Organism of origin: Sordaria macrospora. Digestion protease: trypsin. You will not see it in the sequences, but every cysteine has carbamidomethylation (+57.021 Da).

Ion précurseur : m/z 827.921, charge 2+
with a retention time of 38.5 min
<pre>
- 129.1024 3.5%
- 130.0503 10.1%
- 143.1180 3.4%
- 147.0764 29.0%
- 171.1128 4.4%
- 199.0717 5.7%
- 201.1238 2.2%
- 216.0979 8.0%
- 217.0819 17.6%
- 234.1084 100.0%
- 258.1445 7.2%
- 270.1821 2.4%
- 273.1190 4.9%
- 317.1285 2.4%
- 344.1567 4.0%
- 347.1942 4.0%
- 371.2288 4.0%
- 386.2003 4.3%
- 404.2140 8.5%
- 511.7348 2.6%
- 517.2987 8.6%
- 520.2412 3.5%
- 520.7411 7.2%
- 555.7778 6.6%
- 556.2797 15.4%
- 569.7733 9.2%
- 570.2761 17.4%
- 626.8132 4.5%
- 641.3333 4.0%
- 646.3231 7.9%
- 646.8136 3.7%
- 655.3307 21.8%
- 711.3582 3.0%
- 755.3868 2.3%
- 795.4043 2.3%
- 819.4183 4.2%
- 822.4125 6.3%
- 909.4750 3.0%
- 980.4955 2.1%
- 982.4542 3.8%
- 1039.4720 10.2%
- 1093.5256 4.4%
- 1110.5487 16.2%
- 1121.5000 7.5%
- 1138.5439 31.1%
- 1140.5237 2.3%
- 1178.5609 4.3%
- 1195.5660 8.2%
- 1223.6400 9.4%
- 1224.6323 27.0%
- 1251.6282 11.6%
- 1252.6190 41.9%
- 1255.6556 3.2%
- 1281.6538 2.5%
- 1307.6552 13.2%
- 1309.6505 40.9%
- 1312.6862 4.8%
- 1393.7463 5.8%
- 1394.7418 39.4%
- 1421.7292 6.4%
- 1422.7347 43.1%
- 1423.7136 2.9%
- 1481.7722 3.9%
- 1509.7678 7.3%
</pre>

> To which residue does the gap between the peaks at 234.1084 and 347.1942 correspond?
The gap comes to 113.0858. The residue that fits is leucine or isoleucine (L/I), residue mass 113.0841.

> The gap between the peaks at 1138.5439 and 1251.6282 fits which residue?
The match is leucine or isoleucine (L/I): gap 113.0843, residue mass 113.0841.

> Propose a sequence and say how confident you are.
TGNAGPRPACGVIGISQ (firm, 99%)

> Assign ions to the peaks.
ion	m/z
y2	234.1084
b12	1138.5439
y1	147.0764
y2-NH3	217.0819
a12	1110.5487
b13	1251.6282
b11	1039.4720
y1-NH3	130.0503
b12++	569.7733
y5	517.2987
y4	404.2140
y2-H2O	216.0979
int. GIS	258.1445
b15	1421.7292
b9	822.4125
b3	273.1190
int. IG	171.1128
y4-H2O	386.2003
y3	347.1942
b4	344.1567
int. IGIS	371.2288
b10	982.4542
b11++	520.2412
int. IG-CO	143.1180
int. CGV	317.1285
int. GVI	270.1821
int. IS	201.1238

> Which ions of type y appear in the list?
y1, y2, y3, y4 and y5.